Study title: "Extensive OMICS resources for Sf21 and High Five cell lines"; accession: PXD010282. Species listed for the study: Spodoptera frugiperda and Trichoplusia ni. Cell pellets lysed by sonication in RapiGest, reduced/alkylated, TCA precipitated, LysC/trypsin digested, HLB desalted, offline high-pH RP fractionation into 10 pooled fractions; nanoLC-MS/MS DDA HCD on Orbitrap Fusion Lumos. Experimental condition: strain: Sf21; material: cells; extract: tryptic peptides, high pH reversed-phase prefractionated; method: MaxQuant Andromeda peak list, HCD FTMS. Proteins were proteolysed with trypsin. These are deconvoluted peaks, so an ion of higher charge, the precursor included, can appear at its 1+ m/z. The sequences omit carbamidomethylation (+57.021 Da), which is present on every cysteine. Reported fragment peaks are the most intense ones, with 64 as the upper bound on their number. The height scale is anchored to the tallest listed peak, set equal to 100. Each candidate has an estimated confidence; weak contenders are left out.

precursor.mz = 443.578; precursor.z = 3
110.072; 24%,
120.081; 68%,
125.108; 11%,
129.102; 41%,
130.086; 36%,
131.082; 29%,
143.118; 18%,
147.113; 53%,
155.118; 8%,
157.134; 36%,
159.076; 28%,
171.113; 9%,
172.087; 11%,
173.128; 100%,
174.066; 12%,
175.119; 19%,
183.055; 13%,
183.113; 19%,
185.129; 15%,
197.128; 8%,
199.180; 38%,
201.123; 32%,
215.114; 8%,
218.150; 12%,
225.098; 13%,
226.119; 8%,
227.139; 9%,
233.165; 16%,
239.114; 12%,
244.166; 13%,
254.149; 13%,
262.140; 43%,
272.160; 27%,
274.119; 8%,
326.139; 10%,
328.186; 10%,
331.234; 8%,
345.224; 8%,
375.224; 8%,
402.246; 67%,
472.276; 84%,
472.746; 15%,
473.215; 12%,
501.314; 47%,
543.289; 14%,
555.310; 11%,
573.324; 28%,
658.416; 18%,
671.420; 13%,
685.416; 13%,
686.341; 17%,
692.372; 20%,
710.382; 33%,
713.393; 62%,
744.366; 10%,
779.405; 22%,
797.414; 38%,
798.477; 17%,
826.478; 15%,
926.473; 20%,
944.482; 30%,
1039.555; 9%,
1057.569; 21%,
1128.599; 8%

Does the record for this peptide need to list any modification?
No, none.

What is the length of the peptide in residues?
The peptide has 12 residues.

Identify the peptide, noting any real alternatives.
- LSALFSHTPLDK (prob. 0.99)

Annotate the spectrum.
imm. H (110.072), imm. F (120.081), y1-H2O (129.102), y1-NH3 (130.086), int SA-CO (131.082), y1 (147.113), int AL-CO (157.134), int SA (159.076), a2 (173.128), b2-H2O (183.113), int AL (185.129), b2 (201.123), int SH (225.098), int HT (239.114), a3 (244.166), b3-H2O (254.149), y2 (262.140), b3 (272.160), y3 (375.224), y4 (472.276), y8²⁺ (472.746), int FSHT (473.215), y5-H2O (555.310), y5 (573.324), y6-H2O (692.372), y6 (710.382), y7-H2O (779.405), y7 (797.414), y8-H2O (926.473), y8 (944.482), y9-H2O (1039.555), y9 (1057.569), y10 (1128.599)

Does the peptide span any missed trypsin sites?
Missed sites: 0.

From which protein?
Aminopeptidase (LOC118272319, A0A9R0DLI3, Spodoptera frugiperda), residues 699 to 710; number of other genes with the same peptide: 2.

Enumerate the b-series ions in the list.
b2 and b3.